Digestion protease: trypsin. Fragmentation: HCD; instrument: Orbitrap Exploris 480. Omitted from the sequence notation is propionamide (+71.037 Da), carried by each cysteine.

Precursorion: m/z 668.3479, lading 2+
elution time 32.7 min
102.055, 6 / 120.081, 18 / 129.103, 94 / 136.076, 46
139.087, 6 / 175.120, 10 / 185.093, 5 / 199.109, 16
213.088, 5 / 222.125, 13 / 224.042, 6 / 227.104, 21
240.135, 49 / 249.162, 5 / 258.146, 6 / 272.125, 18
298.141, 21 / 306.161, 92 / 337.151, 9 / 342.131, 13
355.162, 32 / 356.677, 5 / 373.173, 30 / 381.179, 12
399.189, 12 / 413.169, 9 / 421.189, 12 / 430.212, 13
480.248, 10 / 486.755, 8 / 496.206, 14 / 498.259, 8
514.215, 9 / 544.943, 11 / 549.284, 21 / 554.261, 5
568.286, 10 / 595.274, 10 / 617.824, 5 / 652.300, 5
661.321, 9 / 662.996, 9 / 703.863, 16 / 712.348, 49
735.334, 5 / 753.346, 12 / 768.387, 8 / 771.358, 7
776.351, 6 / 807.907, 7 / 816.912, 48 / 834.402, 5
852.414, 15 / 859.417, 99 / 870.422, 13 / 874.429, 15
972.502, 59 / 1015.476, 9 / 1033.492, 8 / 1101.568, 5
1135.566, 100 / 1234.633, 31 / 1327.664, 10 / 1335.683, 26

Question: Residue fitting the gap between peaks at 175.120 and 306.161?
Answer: gap=131.041; residue=methionine (M); residue mass=131.040

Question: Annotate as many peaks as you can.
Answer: Imm-F (120.081), Imm-Y (136.076), y1 (175.120), y2 (306.161), y5²⁺ (356.677), y3 (421.189), y6²⁺ (430.212), y7²⁺ (486.755), y4 (549.284), internal FYKD (554.261), y8²⁺ (568.286), y9²⁺ (617.824), y5 (712.348), y6 (859.417), y7 (972.502), y8 (1135.566), y9 (1234.633), precursor (1335.683)

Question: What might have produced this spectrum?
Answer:
  TVYIFYKDMR (prob. 0.99)